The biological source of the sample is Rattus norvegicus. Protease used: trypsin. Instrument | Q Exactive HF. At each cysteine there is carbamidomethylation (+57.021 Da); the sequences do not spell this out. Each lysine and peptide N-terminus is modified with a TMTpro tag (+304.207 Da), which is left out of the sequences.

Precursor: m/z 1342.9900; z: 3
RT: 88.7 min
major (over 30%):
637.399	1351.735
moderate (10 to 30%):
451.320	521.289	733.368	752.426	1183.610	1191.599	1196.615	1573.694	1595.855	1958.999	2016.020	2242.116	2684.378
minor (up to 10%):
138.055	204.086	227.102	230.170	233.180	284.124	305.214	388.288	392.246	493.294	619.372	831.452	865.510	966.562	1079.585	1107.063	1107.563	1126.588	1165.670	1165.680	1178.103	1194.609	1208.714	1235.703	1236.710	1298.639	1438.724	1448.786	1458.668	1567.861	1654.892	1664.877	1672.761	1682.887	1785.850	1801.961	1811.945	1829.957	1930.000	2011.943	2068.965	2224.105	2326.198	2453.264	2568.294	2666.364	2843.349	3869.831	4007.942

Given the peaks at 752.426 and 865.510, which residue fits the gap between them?
With a residue mass of 113.084, leucine or isoleucine (L/I) matches the gap of 113.084.

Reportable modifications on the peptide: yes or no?
Negative.

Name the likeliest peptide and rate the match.
SEPDKADPFSFEGPEIVDCDGCTIDWK (99%)

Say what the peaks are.
227.102 is EP internal; 284.124 is ADP internal; 305.214 is tag ion; 392.246 is b1; 451.320 is y1; 493.294 is a2; 521.289 is b2; 619.372 is DKA internal; 637.399 is y2; 733.368 is b4; 752.426 is y3; 831.452 is PDKAD internal; 865.510 is y4; 966.562 is y5; 1126.588 is y6; 1165.670 is b5; 1178.103 is b16²⁺; 1183.610 is y7; 1208.714 is a6; 1236.710 is b6; 1298.639 is y8; 1351.735 is b7; 1448.786 is b8; 1458.668 is y9; 1567.861 is a9; 1573.694 is y10; 1595.855 is b9; 1654.892 is a10; 1664.877 is b10-H2O; 1672.761 is y11; 1682.887 is b10; 1785.850 is y12; 1801.961 is a11; 1811.945 is b11-H2O; 1829.957 is b11; 1958.999 is b12; 2011.943 is y14; 2016.020 is b13; 2068.965 is y15; 2224.105 is b15-H2O; 2242.116 is b15

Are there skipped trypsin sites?
Missed sites: 1, after K5.

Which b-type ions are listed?
b1, b2, b4, b5, b6, b7, b8, b9, b10, b11, b12, b13, b15 and b16.

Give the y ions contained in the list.
y1, y2, y3, y4, y5, y6, y7, y8, y9, y10, y11, y12, y14 and y15.

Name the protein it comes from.
Nucleosome assembly protein 1-like 4 (Nap1l4, Q5U2Z3), residues 229 to 255.